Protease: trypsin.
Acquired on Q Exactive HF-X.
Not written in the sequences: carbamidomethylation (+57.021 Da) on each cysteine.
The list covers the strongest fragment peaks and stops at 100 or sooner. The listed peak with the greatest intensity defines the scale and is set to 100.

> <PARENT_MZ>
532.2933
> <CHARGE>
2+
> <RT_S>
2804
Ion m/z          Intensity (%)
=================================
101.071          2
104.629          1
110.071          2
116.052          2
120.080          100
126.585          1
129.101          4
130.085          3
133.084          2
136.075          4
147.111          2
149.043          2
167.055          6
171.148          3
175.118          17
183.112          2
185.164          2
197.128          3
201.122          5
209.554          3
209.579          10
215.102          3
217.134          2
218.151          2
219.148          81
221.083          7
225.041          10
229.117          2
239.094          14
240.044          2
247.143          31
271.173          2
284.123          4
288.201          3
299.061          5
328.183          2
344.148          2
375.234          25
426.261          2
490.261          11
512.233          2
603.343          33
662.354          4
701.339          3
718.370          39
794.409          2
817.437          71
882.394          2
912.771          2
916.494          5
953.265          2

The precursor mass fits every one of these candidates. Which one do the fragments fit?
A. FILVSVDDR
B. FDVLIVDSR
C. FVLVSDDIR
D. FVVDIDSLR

The answer is D. Matched b and y ions stand at 2 for A, 2 for B, 5 for C and 8 for D.

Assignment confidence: almost certain, 99%
Interpreted peaks: {"120.080": "immonium F", "175.118": "y1", "183.112": "SL-H2O internal", "201.122": "SL internal", "215.102": "VD internal", "219.148": "a2", "229.117": "DI internal", "247.143": "b2", "271.173": "y2-NH3", "288.201": "y2", "328.183": "VDI internal", "375.234": "y3", "490.261": "y4", "603.343": "y5", "701.339": "y6-NH3", "718.370": "y6", "817.437": "y7"}